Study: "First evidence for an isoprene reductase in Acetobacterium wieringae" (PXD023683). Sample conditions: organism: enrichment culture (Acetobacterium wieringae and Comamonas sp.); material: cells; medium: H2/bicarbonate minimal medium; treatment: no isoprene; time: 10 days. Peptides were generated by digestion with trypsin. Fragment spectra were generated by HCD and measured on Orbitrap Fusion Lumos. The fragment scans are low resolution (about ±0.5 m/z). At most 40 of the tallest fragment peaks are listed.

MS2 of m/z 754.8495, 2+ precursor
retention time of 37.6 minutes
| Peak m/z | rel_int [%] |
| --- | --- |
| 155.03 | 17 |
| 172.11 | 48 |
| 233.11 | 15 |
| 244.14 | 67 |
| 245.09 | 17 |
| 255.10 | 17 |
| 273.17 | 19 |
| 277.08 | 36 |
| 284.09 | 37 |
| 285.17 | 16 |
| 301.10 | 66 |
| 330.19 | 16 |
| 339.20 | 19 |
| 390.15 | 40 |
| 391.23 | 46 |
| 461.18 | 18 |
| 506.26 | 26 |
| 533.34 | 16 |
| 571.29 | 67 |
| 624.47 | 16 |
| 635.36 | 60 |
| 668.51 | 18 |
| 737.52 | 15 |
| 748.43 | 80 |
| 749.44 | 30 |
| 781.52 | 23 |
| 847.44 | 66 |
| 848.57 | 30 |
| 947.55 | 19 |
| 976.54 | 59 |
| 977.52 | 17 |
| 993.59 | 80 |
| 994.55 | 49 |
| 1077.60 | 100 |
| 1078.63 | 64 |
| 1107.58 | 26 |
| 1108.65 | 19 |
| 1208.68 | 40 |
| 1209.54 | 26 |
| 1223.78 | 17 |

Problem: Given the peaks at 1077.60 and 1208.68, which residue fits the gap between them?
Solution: The spacing comes out at 131.08. That corresponds to methionine (M), residue mass 131.04.

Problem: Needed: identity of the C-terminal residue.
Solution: Lysine, written K.

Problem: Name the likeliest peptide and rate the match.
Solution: GNEMTEVIEDFPK
Probability correct: 99%

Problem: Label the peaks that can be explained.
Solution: b2-NH3 155.03, b2 172.11, y2 244.14, a3 273.17, b3-NH3 284.09, b3 301.10, y3 391.23, y4 506.26, b5 533.34, y5 635.36, y6 748.43, y6+i 749.44, y7 847.44, y7+i 848.57, y8 976.54, y8+i 977.52, y9 1077.60, y9+i 1078.63, y10 1208.68, y10+i 1209.54

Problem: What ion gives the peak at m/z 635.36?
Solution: It is y5 at m/z 635.36: the last 5 residues (EDFPK), charge 1+.

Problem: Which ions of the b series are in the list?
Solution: b2, b3 and b5.

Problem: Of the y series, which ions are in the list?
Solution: y2, y3, y4, y5, y6, y7, y8, y9 and y10.

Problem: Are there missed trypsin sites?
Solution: There are none.